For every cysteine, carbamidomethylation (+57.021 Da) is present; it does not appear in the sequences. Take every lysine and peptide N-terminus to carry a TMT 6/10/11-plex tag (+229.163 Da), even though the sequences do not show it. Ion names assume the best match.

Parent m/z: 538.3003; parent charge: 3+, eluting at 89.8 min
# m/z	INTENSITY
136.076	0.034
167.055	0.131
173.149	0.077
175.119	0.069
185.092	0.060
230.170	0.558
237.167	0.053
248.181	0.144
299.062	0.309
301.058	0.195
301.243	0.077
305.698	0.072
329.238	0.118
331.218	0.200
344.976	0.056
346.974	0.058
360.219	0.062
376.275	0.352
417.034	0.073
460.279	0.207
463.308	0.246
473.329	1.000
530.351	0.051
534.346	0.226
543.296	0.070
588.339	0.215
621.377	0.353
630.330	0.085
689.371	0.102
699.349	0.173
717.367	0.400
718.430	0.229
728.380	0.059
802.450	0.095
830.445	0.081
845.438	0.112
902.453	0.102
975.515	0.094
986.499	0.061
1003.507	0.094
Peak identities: 376.275 (y1 +K); 473.329 (y2 +P); 237.167 (y2++); 305.698 (y3++ +H); 329.238 (b1 +V); 460.279 (b2 +M); 588.339 (b3 +Q); 845.438 (b5 +EQ); 902.453 (b6 +G); 1003.507 (b7 +T); 301.243 (a1); 975.515 (a7); 230.170 (tag ion)
Candidates, best first: {"VMQEQGTHPK": 0.99}
Monoisotopic mass: 1611.8809 Da
Precursor error: -1.1 ppm
Intensity explained: 45%
Backbone bonds with an ion: 8 of 9
From protein: Myosin-9 (MYH9, P35579)
Species: Homo sapiens
Measured neutral mass: 1611.879 Da
Residues the ladder does not order: E4-Q5

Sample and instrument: Sample: Homo sapiens. The sample: material: lung tissue; clinical group: never-smoker lung adenocarcinoma without EGFR or ALK alteration; extract: tryptic peptides, high-pH reversed-phase fraction, global proteome; fraction: 17. The enzyme used for digestion was trypsin. Spectra were acquired by HCD fragmentation; the instrument was Q Exactive.